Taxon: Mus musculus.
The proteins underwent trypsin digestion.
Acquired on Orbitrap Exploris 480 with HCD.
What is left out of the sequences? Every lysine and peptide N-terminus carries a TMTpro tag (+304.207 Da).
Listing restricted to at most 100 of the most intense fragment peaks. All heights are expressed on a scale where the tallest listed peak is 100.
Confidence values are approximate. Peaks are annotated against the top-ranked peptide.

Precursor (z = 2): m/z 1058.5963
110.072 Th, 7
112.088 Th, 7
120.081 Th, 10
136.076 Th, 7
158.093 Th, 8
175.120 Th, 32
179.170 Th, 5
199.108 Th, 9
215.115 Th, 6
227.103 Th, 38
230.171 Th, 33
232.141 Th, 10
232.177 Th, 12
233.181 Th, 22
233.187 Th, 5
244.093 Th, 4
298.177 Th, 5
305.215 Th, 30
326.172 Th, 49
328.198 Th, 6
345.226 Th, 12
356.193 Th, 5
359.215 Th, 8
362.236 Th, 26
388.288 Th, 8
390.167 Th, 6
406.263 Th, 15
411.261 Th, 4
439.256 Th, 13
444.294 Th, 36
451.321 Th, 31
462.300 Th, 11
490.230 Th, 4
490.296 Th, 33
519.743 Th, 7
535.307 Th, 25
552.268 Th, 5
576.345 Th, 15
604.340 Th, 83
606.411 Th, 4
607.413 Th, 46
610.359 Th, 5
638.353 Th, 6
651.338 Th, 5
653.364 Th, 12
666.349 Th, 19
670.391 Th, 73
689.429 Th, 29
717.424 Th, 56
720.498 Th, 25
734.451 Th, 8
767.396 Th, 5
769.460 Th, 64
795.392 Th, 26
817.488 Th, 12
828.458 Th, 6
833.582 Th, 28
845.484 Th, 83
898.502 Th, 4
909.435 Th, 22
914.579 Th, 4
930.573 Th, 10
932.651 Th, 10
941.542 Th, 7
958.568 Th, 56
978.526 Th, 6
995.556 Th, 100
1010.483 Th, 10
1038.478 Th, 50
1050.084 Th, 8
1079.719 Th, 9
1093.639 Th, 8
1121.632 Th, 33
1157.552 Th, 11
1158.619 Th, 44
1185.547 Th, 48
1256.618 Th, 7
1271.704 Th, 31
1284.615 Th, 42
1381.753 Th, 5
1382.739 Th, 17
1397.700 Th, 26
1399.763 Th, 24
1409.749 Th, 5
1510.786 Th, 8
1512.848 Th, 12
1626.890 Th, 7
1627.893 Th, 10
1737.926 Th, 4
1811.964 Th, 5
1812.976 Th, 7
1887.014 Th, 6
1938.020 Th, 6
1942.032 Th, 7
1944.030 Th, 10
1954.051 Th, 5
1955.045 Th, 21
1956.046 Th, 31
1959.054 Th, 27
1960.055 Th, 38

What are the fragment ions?
- y1 +R, 175.12
- y2 +G, 232.14
- y3 +L, 345.23
- y4 +V, 444.29
- y6 +PE, 670.39
- y7 +V, 769.46
- y8 +E, 898.50
- y9 +P, 995.56
- y10 +Y, 1158.62
- y11 +L, 1271.70
- y12 +Q, 1399.76
- y13 +I, 1512.85
- y14 +N, 1626.89
- b1 +G, 362.24
- b2 +Q, 490.30
- b3 +N, 604.34
- b4 +I, 717.42
- b5 +Q, 845.48
- b6 +L, 958.57
- b7 +Y, 1121.63
- y1-NH3, 158.09
- y2-NH3, 215.12
- y3-NH3, 328.20
- y6-NH3, 653.36
- y9-NH3, 978.53
- y12-H2O, 1381.75
- y12-NH3, 1382.74
- y15-NH3, 1737.93
- b5-NH3, 828.46
- b6-NH3, 941.54
- a2, 462.30
- a3, 576.35
- a4, 689.43
- a5, 817.49
- a6, 930.57
- a7, 1093.64
- precursor-NH3++, 1050.08
- internal PE-CO, 199.11
- internal PE, 227.10
- internal PEV, 326.17
- internal QNI, 356.19
- internal YPE, 390.17
- internal PEVL, 439.26
- internal PEVPE, 552.27
- internal PEVPEV, 651.34
- imm. R-NH3, 112.09
- imm. Y, 136.08
- intact tag, 305.22
- y14 M+1, 1627.89

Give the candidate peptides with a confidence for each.
GQNIQLYPEVPEVLGR [99%]